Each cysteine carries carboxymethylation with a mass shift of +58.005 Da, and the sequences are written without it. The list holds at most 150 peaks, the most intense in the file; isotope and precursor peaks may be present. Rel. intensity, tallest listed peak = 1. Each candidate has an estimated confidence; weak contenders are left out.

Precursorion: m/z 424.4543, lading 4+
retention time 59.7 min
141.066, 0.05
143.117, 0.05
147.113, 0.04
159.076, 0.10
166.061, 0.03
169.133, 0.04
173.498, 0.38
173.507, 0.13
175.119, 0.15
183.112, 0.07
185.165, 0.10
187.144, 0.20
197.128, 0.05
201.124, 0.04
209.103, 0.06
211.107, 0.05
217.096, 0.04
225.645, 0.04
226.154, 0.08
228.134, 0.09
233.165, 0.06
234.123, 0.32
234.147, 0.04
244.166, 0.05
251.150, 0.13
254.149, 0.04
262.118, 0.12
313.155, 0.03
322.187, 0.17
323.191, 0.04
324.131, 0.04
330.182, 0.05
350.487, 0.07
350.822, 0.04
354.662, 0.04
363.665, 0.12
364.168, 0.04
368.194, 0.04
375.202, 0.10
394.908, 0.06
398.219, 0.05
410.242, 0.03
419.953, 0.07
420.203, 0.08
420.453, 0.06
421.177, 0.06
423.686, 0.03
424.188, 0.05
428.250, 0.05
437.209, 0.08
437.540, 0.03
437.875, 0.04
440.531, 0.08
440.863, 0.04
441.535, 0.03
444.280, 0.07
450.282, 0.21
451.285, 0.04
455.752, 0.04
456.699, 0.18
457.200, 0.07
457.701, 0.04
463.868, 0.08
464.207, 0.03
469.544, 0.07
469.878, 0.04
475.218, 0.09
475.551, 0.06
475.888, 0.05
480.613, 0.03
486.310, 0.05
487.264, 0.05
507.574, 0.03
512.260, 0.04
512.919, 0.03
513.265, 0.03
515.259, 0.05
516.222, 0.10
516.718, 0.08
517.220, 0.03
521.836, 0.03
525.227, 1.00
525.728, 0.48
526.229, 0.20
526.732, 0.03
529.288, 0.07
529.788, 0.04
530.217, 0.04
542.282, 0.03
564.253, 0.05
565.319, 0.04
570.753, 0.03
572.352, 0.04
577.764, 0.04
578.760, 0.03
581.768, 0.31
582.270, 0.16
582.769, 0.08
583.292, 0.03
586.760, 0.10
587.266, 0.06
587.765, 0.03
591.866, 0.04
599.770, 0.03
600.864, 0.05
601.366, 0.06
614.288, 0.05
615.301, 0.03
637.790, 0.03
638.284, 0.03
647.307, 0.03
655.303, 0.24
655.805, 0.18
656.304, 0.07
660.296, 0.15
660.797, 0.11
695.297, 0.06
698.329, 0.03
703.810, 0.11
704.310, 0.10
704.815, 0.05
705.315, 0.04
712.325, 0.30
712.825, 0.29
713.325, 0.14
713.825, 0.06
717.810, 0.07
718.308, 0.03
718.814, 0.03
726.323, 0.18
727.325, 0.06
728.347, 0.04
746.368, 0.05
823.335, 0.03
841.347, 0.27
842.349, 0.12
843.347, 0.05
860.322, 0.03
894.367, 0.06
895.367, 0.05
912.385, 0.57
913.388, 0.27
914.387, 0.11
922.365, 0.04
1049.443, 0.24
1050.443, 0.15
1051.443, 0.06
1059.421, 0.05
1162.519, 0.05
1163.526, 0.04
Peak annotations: 175.119 [y1+] | 322.187 [y2+] | 450.282 [y3+] | 225.645 [y3++] | 726.323 [y5+] | 363.665 [y5++] | 841.347 [y6+] | 421.177 [y6++] | 912.385 [y7+] | 456.699 [y7++] | 1049.443 [y8+] | 525.227 [y8++] | 350.487 [y8+++] | 1162.519 [y9+] | 581.768 [y9++] | 655.303 [y10++] | 437.209 [y10+++] | 712.325 [y11++] | 475.218 [y11+++] | 512.919 [y12+++] | 159.076 [b2+] | 354.662 [y5-H2O++] | 823.335 [y6-H2O+] | 894.367 [y7-H2O+] | 516.222 [y8-H2O++] | 703.810 [y11-NH3++] | 141.066 [b2-H2O+] | 254.149 [b3-H2O+] | 368.194 [b4-H2O+] | 515.259 [b5-H2O+] | 244.166 [a3+] | 419.953 [p-H2O++++] | 420.203 [p-NH3++++] | 209.103 [int(HA)] | 228.134 [int(IN)] | 234.123 [int(NF-CO)] | 251.150 [int(LH)] | 262.118 [int(NF)] | 324.131 [int(HAD)] | 375.202 [int(INF)] | 398.219 [int(FLH)] | 512.260 [int(NFLH)] | 323.191 [y2+ iso1] | 350.822 [y8+++ iso1] | 364.168 [y5++ iso1] | 420.453 [p-NH3++++ iso1] | 437.540 [y10+++ iso1] | 437.875 [y10+++ iso2] | 451.285 [y3+ iso1] | 457.200 [y7++ iso1] | 457.701 [y7++ iso2] | 475.551 [y11+++ iso1] | 475.888 [y11+++ iso2] | 513.265 [int(NFLH) iso1] | 525.728 [y8++ iso1] | 526.229 [y8++ iso2] | 526.732 [y8++ iso3] | 582.270 [y9++ iso1] | 582.769 [y9++ iso2] | 655.805 [y10++ iso1] | 656.304 [y10++ iso2] | 704.310 [y11-NH3++ iso1] | 704.815 [y11-NH3++ iso2] | 705.315 [y11-NH3++ iso3] | 712.825 [y11++ iso1] | 713.325 [y11++ iso2] | 713.825 [y11++ iso3] | 727.325 [y5+ iso1] | 842.349 [y6+ iso1] | 843.347 [y6+ iso2] | 895.367 [y7-H2O+ iso1] | 913.388 [y7+ iso1] | 914.387 [y7+ iso2] | 1050.443 [y8+ iso1] | 1051.443 [y8+ iso2] | 1163.526 [y9+ iso1]
Putative peptide: GTINFLHADCDKFR, 0.99
Modifications: only the fixed ones; Chemical formula: C74H111N21O23S; Theoretical neutral mass: 1693.7882 Da; Cleavages seen: 11 of 13; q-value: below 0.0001; Precursor neutral mass: 1693.788 Da

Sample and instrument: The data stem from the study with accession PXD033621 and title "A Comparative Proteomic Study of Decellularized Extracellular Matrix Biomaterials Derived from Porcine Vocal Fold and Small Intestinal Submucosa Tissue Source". Sample: Sus scrofa. Recorded for this sample: material: vocal fold; treatment: decellularized. Protein digestion was performed with trypsin. Measurements were performed with Orbitrap Fusion as the instrument.